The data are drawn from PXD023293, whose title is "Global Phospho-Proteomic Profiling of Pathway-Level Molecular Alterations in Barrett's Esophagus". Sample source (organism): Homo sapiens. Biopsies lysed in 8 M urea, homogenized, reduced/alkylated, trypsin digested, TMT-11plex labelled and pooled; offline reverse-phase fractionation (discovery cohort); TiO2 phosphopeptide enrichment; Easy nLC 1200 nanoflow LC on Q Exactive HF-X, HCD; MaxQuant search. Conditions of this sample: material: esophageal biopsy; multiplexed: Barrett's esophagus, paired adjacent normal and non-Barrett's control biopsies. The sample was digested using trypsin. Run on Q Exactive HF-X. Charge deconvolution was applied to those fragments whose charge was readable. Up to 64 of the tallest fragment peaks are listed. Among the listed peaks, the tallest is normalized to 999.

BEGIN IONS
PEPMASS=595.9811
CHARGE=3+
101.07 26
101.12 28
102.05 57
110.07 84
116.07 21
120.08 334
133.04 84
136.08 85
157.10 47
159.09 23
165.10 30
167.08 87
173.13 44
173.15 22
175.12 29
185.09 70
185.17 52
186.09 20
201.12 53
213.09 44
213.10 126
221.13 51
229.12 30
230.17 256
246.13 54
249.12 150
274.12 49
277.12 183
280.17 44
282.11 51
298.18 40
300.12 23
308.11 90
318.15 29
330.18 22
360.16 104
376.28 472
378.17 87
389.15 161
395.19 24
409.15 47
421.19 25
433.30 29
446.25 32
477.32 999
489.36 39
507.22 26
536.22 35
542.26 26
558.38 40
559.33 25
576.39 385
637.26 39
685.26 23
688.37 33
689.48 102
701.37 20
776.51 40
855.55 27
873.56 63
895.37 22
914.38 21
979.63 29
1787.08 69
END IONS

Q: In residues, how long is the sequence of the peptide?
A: It contains 13 residues.

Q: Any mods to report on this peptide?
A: Yes, record carbamidomethylation on C5 and a TMT 6/10/11-plex tag on K13.

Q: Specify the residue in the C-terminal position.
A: Lysine (K)

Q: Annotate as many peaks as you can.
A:
- y2, 477.32
- y1, 376.28
- y3, 576.39
- imm F, 120.08
- cleaved tag, 230.17
- b2, 277.12
- C(+57.02)LD internal, 389.15
- a2, 249.12
- b3-18, 360.16
- y4, 689.48
- FC(+57.02) internal, 308.11
- b3, 378.17
- PS-18 internal, 167.08
- imm C(cam), 133.04
- PS internal, 185.09
- y6, 873.56
- imm E, 102.05
- C(+57.02)L-28 internal, 246.13
- SL internal, 201.12
- DPS-18 internal, 282.11
- C(+57.02)L internal, 274.12
- PS-28 internal, 157.10
- TFC(+57.02) internal, 409.15
- SL-28 internal, 173.13
- PSL-18 internal, 280.17
- DP internal, 213.09
- y5, 776.51
- y3-18, 558.38
- PSL internal, 298.18
- FC(+57.02)LD internal, 536.22
- LD internal, 229.12
- y6-18, 855.55
- b4-18, 507.22
- FC(+57.02)L internal, 421.19
- b5, 685.26
- DPS internal, 300.12
- b7-18, 895.37

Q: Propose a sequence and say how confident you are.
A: FETFC(+57.02)LDPSLVTK(+229.16), 99%

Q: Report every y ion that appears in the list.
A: y1, y2, y3, y4, y5 and y6.

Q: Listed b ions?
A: b2, b3 and b5.

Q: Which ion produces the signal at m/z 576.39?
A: The ion y3 accounts for m/z 576.39: the last 3 residues (VTK), charge 1+.